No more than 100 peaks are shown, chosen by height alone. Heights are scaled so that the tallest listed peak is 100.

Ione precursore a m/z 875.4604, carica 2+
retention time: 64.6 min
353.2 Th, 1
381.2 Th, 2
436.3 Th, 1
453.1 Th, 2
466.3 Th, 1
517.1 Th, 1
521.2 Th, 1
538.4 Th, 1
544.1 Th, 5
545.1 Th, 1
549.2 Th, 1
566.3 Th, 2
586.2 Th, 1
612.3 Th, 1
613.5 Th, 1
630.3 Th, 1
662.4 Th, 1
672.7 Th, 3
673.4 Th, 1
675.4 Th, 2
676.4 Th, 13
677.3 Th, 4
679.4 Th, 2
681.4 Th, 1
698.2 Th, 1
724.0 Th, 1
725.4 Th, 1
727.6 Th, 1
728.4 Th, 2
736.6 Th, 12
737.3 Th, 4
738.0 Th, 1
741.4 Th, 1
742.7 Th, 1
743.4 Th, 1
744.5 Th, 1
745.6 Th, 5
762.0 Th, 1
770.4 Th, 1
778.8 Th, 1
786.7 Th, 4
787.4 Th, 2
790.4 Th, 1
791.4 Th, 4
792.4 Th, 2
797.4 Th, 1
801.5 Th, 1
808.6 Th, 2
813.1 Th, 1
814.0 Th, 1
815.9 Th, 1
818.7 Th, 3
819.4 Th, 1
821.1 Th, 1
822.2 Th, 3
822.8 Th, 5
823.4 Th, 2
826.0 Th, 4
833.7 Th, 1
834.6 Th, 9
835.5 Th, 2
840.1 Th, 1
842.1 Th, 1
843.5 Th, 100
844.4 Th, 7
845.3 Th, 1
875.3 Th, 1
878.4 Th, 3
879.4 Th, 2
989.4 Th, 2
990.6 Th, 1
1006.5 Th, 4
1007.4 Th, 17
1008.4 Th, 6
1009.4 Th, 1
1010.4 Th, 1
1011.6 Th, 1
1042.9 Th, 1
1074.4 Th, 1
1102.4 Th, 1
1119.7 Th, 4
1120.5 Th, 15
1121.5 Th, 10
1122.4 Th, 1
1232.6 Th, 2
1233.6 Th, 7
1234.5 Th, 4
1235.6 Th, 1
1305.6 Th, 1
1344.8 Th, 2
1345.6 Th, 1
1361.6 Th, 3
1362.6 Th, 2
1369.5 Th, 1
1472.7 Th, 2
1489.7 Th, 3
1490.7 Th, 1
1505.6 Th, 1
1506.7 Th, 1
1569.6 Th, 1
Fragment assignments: 381.2 (y3), 544.1 (y4), 676.4 (y5), 791.4 (y6), 878.4 (y7), 1007.4 (y8), 1120.5 (y9), 1233.6 (y10), 1361.6 (y11), 1489.7 (y12), 736.6 (y12-H2O^2+), 545.1 (y4 iso1), 677.3 (y5 iso1), 792.4 (y6 iso1), 1008.4 (y8 iso1), 1121.5 (y9 iso1), 1234.5 (y10 iso1), 1362.6 (y11 iso1), 1490.7 (y12 iso1)
Possible sequences:
  LM(+15.99)QQLLESDK(+4.03)YAER(+6.02) (firm)
Mods: oxidation on M2, a SILAC label on K10 and a heavy SILAC label on R14
Theoretical neutral mass: 1748.9012 Da
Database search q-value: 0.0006
Measured neutral mass: 1748.906 Da

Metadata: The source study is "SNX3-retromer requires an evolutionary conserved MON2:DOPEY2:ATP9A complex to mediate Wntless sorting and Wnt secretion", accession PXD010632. The sample is from Homo sapiens. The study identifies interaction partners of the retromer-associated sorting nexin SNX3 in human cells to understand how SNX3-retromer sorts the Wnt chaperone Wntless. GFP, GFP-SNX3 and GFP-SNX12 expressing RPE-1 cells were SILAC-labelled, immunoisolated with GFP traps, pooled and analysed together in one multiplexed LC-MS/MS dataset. The proteins were cleaved with trypsin. Instrument used: LTQ Orbitrap Velos. Fragmentation used: CID. MS2 resolution: low (0.5 m/z tolerance).